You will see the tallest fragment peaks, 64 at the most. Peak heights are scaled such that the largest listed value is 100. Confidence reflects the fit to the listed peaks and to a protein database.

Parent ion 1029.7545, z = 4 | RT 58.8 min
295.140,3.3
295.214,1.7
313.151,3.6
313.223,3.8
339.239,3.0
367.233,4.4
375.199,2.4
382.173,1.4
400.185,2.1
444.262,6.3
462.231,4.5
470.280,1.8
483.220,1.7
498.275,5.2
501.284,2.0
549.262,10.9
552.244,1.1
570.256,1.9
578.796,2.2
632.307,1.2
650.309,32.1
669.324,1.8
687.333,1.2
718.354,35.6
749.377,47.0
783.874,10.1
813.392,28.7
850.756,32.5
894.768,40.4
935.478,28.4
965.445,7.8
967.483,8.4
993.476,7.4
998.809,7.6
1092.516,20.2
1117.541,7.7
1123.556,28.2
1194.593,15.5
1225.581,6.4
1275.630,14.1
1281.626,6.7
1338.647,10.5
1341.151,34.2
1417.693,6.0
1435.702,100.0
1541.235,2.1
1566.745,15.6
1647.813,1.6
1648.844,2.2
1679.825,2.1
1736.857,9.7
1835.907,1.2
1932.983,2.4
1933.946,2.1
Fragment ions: y3 = 375.199, y4 = 462.231, y5 = 549.262, y6 = 650.309, y7 = 749.377, y9 = 935.478, y11 = 1123.556, y12 = 1194.593, y13 = 1281.626, y14 = 1338.647, y15 = 1435.702, y15^2+ = 718.354, y16 = 1566.745, y16^2+ = 783.874, y17 = 1679.825, y18 = 1736.857, y19 = 1835.907, y20 = 1932.983, b3 = 313.223, b4 = 444.262, b5 = 501.284, b9 = 965.445, b9^2+ = 483.220, b20^2+ = 1092.516, b24^2+ = 1275.630, b24^3+ = 850.756, b25^2+ = 1341.151, y15-18 = 1417.693, b3-18 = 295.214, internal-PGSA = 313.151, internal-PVGI = 367.233, internal-PGSAS = 400.185, internal-PVGIM = 498.275
Assignment: KALMGSFDDKVEDHGVVMSHPVGIMPGSASTSVVTSSEAR - near certain, 99%
Calculated monoisotopic mass: 4114.9762 Da | Mass error: +3.1 ppm | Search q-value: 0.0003 | Species: Mus musculus | Observed mass: 4114.989 Da | Order not fixed by the main ion series: K1-L3, S6-D9, K10-H20, S30-T31, S32-V33, E38-R40

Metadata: The sample derives from Mus musculus. Sample details: material: nuclear extract; extract: GFP-trap immunoprecipitate. The digesting enzyme was trypsin. MS instrument: Q Exactive HF-X | fragmentation: HCD.